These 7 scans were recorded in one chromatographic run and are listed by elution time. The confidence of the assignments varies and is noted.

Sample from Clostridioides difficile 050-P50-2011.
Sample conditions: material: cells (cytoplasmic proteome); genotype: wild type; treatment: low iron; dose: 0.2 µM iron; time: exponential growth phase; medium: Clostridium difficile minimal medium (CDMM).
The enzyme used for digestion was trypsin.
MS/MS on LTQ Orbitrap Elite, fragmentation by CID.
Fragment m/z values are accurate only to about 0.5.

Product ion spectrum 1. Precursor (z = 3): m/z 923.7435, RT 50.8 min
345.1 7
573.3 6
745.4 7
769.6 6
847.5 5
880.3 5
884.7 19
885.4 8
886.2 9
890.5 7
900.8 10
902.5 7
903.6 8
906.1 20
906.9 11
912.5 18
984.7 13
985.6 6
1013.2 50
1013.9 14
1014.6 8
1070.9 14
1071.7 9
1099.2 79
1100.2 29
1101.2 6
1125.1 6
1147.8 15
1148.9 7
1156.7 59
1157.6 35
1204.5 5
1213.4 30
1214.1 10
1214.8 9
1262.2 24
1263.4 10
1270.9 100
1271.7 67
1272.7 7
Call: TQDLDGN[+0.9840]GTVDDNEFNLTKNDM[+15.9949]APK
Assignment confidence: 0.90
Modifications: deamidation on N7 and oxidation on M22 | Elemental formula: C113H177N31O48S | Calculated mass: 2768.2083 Da | Precursor error: +0.1 ppm | Cleavages seen: 10 of 24 | Stretches of unproven order: T9-V10, N13-K25
Fragment annotation: 345.1 [b(3)], 573.3 [b(5)], 745.4 [b(7)], 769.6 [y(13)++], 847.5 [y(23)+++], 884.7 [y(15)++], 885.4 [b(9)-H2O], 890.5 [y(24)+++], 902.5 [y(8)-H2O], 984.7 [y(17)++], 1013.2 [y(18)++], 1070.9 [y(19)++], 1099.2 [y(20)++], 1156.7 [y(21)++], 1213.4 [y(22)++], 1270.9 [y(23)++]

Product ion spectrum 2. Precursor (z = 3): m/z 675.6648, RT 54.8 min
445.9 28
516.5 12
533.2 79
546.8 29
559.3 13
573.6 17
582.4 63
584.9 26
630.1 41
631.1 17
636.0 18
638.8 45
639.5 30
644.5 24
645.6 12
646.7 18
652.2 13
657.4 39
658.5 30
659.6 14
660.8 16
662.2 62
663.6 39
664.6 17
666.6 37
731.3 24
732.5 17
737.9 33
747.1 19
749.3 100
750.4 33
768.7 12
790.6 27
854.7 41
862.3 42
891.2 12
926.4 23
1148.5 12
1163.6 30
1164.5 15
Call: KYDGLDGTELAISESQE[+14.0157]R
Assignment confidence: 0.40
Competing matches: other (0.60)
Fragment annotation: 533.2 [y(4)], 546.8 [b(10)++], 582.4 [b(11)++], 638.8 [y(11)++ or b(12)++], 662.2 [y(5)], 731.3 [b(7)-H2O or y(6)-H2O], 737.9 [b(14)-H2O++], 747.1 [b(14)++], 749.3 [y(6) or b(7)], 790.6 [b(15)++], 854.7 [b(16)++], 862.3 [y(7)], 1163.6 [b(11)], 1164.5 [b(11) isotope]

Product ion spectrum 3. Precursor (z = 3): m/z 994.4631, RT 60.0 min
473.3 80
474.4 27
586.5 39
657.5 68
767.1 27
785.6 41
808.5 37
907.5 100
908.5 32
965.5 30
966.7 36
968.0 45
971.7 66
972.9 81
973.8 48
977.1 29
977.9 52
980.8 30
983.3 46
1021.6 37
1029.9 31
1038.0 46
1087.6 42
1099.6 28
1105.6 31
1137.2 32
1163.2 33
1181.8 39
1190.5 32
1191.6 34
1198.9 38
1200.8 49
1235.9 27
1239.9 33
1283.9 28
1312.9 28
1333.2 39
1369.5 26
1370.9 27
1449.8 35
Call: DKN[+0.9840]GQYTVNSNNLGM[+15.9949]QNDWQALGVAAR
Assignment confidence: 0.90
Competing matches: DKNGQ[+0.9840]YTVNSNNLGM[+15.9949]QNDWQALGVAAR (0.05)
Same sequence; the site is what is uncertain.
Modifications: deamidation on N3 and oxidation on M15 | Elemental formula: C124H193N39O45S | Calculated mass: 2980.3733 Da | Precursor error: -2.0 ppm | Cleavages seen: 11 of 26 | Stretches of unproven order: D1-T7, S10-L13, G14-Q16, N17-D18, G23-V24, A25-R27
Fragment annotation (best match): 473.3 [y(5)], 474.4 [y(5) isotope], 586.5 [y(6)], 657.5 [y(7)], 767.1 [y(14)++], 785.6 [y(8)], 808.5 [b(7)], 907.5 [b(8)], 908.5 [b(8) isotope], 971.7 [y(9)], 1021.6 [b(9)], 1038.0 [y(19)++], 1087.6 [y(20)++], 1163.2 [b(20)++], 1198.9 [b(21)++], 1200.8 [y(11)], 1283.9 [y(23)++ or b(23)++], 1333.2 [b(24)++], 1449.8 [b(13)]

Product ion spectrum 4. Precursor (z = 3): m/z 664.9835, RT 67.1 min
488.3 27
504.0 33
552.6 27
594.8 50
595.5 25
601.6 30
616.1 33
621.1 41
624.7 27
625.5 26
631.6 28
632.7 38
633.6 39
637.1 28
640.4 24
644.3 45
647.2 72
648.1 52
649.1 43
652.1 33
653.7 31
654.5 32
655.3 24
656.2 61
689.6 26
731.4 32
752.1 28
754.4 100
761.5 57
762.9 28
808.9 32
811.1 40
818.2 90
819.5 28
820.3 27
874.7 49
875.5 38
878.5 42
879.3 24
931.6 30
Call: unassigned

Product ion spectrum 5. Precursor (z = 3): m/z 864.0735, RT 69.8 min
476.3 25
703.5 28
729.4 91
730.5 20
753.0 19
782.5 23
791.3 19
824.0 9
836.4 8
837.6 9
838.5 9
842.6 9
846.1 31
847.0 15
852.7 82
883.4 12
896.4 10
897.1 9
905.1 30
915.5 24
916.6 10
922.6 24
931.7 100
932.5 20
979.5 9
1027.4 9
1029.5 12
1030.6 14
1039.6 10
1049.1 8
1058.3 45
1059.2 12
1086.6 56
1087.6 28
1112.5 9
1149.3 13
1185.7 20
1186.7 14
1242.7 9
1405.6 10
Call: TTM[+15.9949]FN[+0.9840]GLTGSSQYVGNWPGVTVEK
Assignment confidence: 0.80
Competing matches: other (0.20)
Fragment annotation: 476.3 [y(4)], 703.5 [b(13)++], 729.4 [y(7)], 730.5 [y(7) isotope], 753.0 [b(14)++], 782.5 [y(14)++ or b(7)], 883.4 [b(8)], 905.1 [y(17)++], 915.5 [y(8)], 916.6 [y(8) isotope], 922.6 [b(17)-H2O++], 931.7 [b(17)++], 1027.4 [b(10)], 1029.5 [y(9)], 1049.1 [b(20)-H2O++], 1058.3 [b(20)++], 1086.6 [y(10)], 1087.6 [y(10) isotope], 1149.3 [b(22)-H2O++], 1185.7 [y(11)], 1186.7 [y(11) isotope], 1242.7 [b(12)], 1405.6 [b(13)]

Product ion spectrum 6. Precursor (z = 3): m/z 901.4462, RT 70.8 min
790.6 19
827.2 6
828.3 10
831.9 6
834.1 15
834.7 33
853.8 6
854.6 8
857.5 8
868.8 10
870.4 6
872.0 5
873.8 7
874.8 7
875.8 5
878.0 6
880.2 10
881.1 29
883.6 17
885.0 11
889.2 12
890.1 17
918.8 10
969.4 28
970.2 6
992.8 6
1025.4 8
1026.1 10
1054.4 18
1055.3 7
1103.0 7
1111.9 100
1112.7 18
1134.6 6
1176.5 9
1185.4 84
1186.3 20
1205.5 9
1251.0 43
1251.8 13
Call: TTMFN[+0.9840]GLTGSSQYVGNWPGVTVEKK
Assignment confidence: 0.40
Competing matches: TTMFNGLTGSSQYVGN[+0.9840]WPGVTVEKK (0.35); TTMFNGLTGSSQ[+0.9840]YVGNWPGVTVEKK (0.10); other (0.15)
Same sequence; the site is what is uncertain.
Fragment annotation (best match): 790.6 [y(22)+++], 857.5 [y(8)], 881.1 [y(16)-H2O++], 890.1 [y(16)++], 918.8 [y(17)++], 969.4 [y(18)++], 1054.4 [y(20)++], 1111.9 [y(21)++], 1185.4 [y(22)++], 1251.0 [y(23)++]

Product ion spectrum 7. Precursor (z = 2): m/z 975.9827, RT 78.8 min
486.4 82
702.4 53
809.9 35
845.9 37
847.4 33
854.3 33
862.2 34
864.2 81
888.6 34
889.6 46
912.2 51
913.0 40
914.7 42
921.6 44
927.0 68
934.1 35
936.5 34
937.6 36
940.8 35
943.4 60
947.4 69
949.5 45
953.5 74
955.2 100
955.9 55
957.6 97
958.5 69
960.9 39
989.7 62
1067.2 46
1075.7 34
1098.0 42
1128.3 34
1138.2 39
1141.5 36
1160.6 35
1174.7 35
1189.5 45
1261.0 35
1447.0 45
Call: DLFVSQ[+0.9840]ASLTGESEPIEK
Assignment confidence: 0.60
Competing matches: DLFVSQASLTGESEPIEK with an M+1 precursor (0.15); other (0.25)
A deamidated peptide is hard to tell from a heavier isotope of the unmodified one.
Fragment annotation (best match): 486.4 [y(4)], 702.4 [y(6)], 862.2 [y(16)++], 888.6 [y(8)], 989.7 [y(9)], 1189.5 [y(11)]